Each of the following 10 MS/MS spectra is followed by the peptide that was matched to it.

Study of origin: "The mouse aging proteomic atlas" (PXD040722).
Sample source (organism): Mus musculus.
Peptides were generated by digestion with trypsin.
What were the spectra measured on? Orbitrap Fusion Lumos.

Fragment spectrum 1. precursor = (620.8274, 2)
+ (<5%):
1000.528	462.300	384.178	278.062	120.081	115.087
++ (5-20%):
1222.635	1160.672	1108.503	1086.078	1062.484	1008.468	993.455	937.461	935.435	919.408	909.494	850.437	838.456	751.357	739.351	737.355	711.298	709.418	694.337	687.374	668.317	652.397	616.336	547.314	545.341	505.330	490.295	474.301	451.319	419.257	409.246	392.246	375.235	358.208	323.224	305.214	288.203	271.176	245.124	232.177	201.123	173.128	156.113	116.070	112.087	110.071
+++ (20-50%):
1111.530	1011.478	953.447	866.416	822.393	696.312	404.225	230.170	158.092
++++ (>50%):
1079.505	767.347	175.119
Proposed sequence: [+304.2071]-NAGC[+45.9877]AVSLR (90%)
What each peak is:
175.119 y1
767.347 b5
696.312 b4
866.416 b6
158.092 y1-NH3
822.393 y8
953.447 b7
305.214 cleaved tag
419.257 b1
288.203 y2
547.314 b3
935.435 b7-H2O
751.357 y7
358.208 y3-NH3
490.295 b2
173.128 SL-CO internal
375.235 y3
271.176 y2-NH3
739.351 a5
201.123 SL internal
112.087 Imm-R-NH3
474.301 y4
545.341 y5
694.337 y6
668.317 a4
278.062 AGC[+45.9877] internal
462.300 a2

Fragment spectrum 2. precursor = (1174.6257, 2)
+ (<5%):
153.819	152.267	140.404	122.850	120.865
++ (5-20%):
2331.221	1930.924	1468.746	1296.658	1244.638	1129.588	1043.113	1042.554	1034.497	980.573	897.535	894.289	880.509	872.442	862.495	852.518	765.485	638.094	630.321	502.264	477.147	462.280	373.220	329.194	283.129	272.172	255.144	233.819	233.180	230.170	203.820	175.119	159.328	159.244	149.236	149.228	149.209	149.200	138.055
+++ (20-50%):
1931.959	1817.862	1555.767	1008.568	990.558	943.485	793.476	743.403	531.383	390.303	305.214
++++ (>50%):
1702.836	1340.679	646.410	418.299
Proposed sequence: [TMTpro]-LLDFSQPNSVAELQETPR (99%)
Share of listed intensity explained: 76%; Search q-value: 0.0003
What each peak is:
1340.679 y12
646.410 b3
418.299 b1
1702.836 y15
1008.568 b6
1555.767 y14
743.403 y6
1817.862 y16
793.476 b4
531.383 b2
305.214 cleaved tag
390.303 a1
943.485 y8
990.558 b6-H2O
272.172 y2
880.509 b5
980.573 a6
373.220 y3
1468.746 y13
255.144 y2-NH3
175.119 y1
630.321 y5
872.442 y7
1129.588 y10
852.518 a5
765.485 a4
502.264 y4
862.495 b5-H2O
1042.554 y9

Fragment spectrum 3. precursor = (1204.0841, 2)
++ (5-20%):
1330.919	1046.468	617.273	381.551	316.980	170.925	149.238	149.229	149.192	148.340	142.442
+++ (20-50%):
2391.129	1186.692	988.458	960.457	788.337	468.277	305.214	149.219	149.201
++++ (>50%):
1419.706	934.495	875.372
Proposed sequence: [+304.2071]-YC[+45.9877]GNSIPSSVDTSSNVASIR (90%)
What each peak is:
934.495 y9
1419.706 y14
875.372 b5
468.277 b1
788.337 b4
988.458 b6
305.214 cleaved tag
960.457 a6
617.273 b2

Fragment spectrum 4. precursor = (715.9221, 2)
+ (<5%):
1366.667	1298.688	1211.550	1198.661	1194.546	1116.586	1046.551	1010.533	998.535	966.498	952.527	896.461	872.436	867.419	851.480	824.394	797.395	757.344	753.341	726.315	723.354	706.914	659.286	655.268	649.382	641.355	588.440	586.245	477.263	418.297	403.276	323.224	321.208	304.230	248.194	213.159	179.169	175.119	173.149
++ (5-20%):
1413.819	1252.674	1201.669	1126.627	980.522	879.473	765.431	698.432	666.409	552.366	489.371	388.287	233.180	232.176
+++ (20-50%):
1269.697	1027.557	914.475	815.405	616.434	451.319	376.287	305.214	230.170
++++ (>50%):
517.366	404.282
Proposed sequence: [+304.2071]-VIVC[+45.9877]NTK[+304.2071] (90%)
What each peak is:
404.282 b1
517.366 b2
815.405 y4
616.434 b3
376.287 a1
305.214 cleaved tag
1027.557 y6
451.319 y1
914.475 y5
552.366 y2
879.473 b5
666.409 y3
765.431 b4
980.522 b6
489.371 a2
588.440 a3
1010.533 y6-NH3
851.480 a5
797.395 y4-H2O
952.527 a6
706.914 precursor-H2O(2+)
649.382 y3-NH3
896.461 y5-H2O
213.159 IV internal

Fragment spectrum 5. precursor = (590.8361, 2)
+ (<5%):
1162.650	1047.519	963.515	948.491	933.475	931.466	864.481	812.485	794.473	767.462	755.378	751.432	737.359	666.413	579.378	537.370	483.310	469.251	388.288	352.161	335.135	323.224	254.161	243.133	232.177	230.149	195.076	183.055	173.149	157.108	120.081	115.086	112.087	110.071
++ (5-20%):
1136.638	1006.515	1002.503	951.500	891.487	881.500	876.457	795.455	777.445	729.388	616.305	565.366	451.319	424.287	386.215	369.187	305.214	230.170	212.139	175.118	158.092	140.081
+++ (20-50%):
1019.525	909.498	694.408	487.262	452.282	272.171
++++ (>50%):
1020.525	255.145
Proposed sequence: [TMTpro]-FLETNPR (99%)
Share of listed intensity explained: 56%; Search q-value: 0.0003
What each peak is:
255.145 y2-NH3
487.262 y4
272.171 y2
694.408 b3
452.282 b1
909.498 b5
565.366 b2
369.187 y3-NH3
175.118 y1
795.455 b4
729.388 y6
305.214 cleaved tag
616.305 y5
777.445 b4-H2O
424.287 a1
881.500 a5
386.215 y3
158.092 y1-NH3
891.487 b5-H2O
666.413 a3
112.087 Imm-R-NH3
243.133 LE internal
767.462 a4
537.370 a2
254.161 y2-H2O
469.251 y4-H2O
157.108 y1-H2O
120.081 Imm-F

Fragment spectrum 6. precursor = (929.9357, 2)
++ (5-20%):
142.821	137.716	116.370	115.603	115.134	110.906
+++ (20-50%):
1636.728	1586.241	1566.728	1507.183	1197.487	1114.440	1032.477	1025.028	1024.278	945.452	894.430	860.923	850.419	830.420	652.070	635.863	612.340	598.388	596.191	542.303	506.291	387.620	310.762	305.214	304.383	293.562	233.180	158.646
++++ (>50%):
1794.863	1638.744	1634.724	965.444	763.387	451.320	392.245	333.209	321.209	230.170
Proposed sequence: [+304.2071]-SNQESDC[+45.9877]M[+15.9949]FK[+304.2071] (90%)
What each peak is:
965.444 b6
451.320 y1
392.245 b1
763.387 b4
305.214 cleaved tag
850.419 b5
1114.440 b7
830.420 y4-CH4SO
1197.487 b8-CH4SO
1032.477 y6-CH4SO
506.291 b2
598.388 y2
945.452 y5-CH4SO
894.430 y4

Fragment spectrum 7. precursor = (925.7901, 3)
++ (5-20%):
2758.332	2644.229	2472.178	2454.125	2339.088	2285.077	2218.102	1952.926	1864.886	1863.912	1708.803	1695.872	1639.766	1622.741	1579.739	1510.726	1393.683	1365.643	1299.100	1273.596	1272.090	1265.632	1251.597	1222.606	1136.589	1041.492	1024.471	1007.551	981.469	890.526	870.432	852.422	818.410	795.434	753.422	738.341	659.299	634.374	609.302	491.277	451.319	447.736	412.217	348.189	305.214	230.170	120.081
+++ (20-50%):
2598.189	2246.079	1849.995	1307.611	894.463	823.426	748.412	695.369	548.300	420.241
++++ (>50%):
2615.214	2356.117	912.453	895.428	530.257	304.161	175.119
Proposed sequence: [TMTpro]-DAGFQALEEQNQVEPREPEER (99%)
Share of listed intensity explained: 65%; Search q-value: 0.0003
What each peak is:
912.453 y7
304.161 y2
2356.117 y20
530.257 y4
175.119 y1
895.428 y7-NH3
894.463 b6
420.241 b1
823.426 b5
548.300 b3
695.369 b4
1007.551 b7
738.341 PREPEE internal
1136.589 b8
1024.471 y8-NH3
1510.726 y12
1639.766 y13
659.299 y5
2472.178 b19
120.081 Imm-F
1365.643 y11-NH3
2339.088 y20-NH3
1265.632 b9
1041.492 y8
491.277 b2
2285.077 y19
1251.597 y10-NH3
609.302 PREPE internal
795.434 a5
305.214 cleaved tag
1393.683 b10
1622.741 y13-NH3
1952.926 y16
1863.912 b14

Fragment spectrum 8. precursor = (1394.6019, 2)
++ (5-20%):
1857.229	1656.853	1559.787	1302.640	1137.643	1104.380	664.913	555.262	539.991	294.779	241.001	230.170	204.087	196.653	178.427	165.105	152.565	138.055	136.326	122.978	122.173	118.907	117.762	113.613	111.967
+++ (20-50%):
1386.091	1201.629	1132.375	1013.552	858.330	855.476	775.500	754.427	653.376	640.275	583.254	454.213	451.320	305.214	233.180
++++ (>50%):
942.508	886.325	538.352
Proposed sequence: [+304.2071]-C[+45.9877]EGPC[+45.9877]PC[+45.9877]PTEQSTASTTDSK[+304.2071] (90%)
What each peak is:
538.352 y2
942.508 y6
886.325 b5
640.275 b3
583.254 b2
1132.375 b7
855.476 y5
451.320 y1
858.330 a5
754.427 y4
1013.552 y7
1201.629 y9
305.214 cleaved tag
1386.091 precursor-NH3(2+)
653.376 y3
454.213 b1
1559.787 y12
555.262 a2
1104.380 a7

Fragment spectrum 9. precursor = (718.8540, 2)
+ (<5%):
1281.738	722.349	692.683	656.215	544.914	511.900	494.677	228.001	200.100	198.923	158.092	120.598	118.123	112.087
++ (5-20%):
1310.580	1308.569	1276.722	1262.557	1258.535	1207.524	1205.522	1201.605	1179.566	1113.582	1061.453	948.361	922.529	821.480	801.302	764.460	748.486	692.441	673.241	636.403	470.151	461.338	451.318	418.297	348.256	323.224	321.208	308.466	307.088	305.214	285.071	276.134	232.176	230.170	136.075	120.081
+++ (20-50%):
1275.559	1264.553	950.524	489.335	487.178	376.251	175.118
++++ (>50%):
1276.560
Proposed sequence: [+304.2071]-AIFQGEYC[+45.9877]R (90%)
What each peak is:
376.251 b1
175.118 y1
489.335 b2
950.524 b6
487.178 y3
1061.453 y8
136.075 Imm-Y
307.088 y2-NH3
636.403 b3
305.214 cleaved tag
948.361 y7
348.256 a1
821.480 b5
470.151 y3-NH3
673.241 y5
764.460 b4
461.338 a2
1113.582 b7
801.302 y6
120.081 Imm-F
276.134 FQ internal
922.529 a6
656.215 y5-NH3
158.092 y1-NH3
112.087 Imm-R-NH3

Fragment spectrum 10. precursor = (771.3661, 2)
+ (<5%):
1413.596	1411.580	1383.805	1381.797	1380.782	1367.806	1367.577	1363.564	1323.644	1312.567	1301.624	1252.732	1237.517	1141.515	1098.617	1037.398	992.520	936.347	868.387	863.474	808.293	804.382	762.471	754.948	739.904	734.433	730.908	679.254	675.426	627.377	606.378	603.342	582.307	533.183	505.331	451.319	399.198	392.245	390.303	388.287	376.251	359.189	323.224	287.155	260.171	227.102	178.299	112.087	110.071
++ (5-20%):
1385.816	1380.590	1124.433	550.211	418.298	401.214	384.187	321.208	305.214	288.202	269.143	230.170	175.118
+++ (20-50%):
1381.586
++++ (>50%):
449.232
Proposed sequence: [+304.2071]-LSTQEEC[+45.9877]PER (90%)
What each peak is:
175.118 y1
550.211 y4
305.214 cleaved tag
418.298 b1
1124.433 y9
384.187 y3-NH3
401.214 y3
992.520 b6
679.254 y5
734.433 b4
863.474 b5
1141.515 b7
390.303 a1
808.293 y6
505.331 b2
533.183 y4-NH3
1037.398 y8
606.378 b3
936.347 y7
112.087 Imm-R-NH3